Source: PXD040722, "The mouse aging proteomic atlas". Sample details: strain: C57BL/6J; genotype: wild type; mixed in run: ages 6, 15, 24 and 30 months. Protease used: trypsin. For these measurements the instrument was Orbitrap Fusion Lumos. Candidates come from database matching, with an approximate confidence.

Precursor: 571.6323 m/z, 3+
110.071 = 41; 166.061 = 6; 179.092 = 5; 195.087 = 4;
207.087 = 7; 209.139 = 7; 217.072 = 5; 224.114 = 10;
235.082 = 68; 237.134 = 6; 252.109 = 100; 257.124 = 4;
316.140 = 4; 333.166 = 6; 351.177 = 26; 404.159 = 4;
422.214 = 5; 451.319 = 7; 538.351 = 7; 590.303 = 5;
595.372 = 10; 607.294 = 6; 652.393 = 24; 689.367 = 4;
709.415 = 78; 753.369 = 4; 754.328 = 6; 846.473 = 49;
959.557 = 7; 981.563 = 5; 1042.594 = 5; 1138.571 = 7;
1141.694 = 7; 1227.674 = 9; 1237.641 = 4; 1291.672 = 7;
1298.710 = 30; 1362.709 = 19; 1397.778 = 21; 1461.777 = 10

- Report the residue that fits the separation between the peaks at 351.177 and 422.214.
  Peak-to-peak difference 71.037; matches alanine (A), residue mass 71.037.

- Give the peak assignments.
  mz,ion
451.32,y1 +K(tmtpro)
538.35,y2 +S
595.37,y3 +G
652.39,y4 +G
709.42,y5 +G
846.47,y6 +H
959.56,y7 +L
1291.67,y10 +GQM(ox)
1362.71,y11 +A
1461.78,y12 +V
252.11,b2 +NH
351.18,b3 +V
422.21,b4 +A
607.29,b6 +GQ
754.33,b7 +M(ox)
1042.59,y8-CH4SO
1227.67,y10-CH4SO
1298.71,y11-CH4SO
1397.78,y12-CH4SO
235.08,b2-NH3
333.17,b3-H2O
224.11,a2
195.09,internal-HG
209.14,internal-HV-CO
237.13,internal-HV
257.12,internal-AGQ
404.16,internal-AGQM(ox)
110.07,imm H

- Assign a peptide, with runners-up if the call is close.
  NHVAGQM(ox)LHGGGSK(tmtpro)
Confidence in the match: confident, 99%